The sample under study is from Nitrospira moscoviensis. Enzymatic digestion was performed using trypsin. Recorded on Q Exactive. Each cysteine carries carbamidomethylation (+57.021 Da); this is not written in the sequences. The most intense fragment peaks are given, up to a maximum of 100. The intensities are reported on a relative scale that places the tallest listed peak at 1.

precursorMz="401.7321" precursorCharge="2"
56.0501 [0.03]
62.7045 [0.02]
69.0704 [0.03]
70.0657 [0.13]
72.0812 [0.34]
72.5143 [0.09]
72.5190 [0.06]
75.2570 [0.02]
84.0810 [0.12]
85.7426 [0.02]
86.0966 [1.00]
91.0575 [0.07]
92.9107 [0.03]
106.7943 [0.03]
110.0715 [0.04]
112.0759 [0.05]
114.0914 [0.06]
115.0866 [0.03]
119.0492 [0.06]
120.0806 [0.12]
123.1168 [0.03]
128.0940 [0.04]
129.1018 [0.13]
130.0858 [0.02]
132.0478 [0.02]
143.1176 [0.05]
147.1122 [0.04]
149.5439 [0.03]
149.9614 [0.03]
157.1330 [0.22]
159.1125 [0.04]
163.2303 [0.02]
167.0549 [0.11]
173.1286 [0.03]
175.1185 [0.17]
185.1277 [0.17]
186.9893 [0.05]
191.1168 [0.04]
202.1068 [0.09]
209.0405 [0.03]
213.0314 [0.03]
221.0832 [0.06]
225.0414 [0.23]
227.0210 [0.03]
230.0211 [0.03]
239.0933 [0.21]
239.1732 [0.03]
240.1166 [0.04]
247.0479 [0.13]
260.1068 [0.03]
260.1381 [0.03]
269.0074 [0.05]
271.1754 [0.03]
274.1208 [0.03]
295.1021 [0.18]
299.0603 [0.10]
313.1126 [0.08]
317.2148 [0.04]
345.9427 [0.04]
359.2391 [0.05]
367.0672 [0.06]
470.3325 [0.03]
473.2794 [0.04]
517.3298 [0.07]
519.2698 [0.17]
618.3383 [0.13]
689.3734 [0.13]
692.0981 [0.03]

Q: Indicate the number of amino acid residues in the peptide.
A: 7 amino acid residues.

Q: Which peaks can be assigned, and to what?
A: 175.1185 (y1 +R), 359.2391 (y3 +LA), 519.2698 (y4 +C), 260.1381 (y4^2), 618.3383 (y5 +V), 689.3734 (y6 +A), 185.1277 (b2 +LA), 157.1330 (a2), 260.1068 (int(VC)), 274.1208 (int(CL)), 72.0812 (immonium V), 86.0966 (immonium L/I)

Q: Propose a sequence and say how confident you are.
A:
1) LAVCLAR - 0.98

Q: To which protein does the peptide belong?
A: Uncharacterized protein (NITMOv2_0503, A0A0K2G7W3), residues 254 to 260.

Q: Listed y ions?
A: y1, y3, y4, y5 and y6.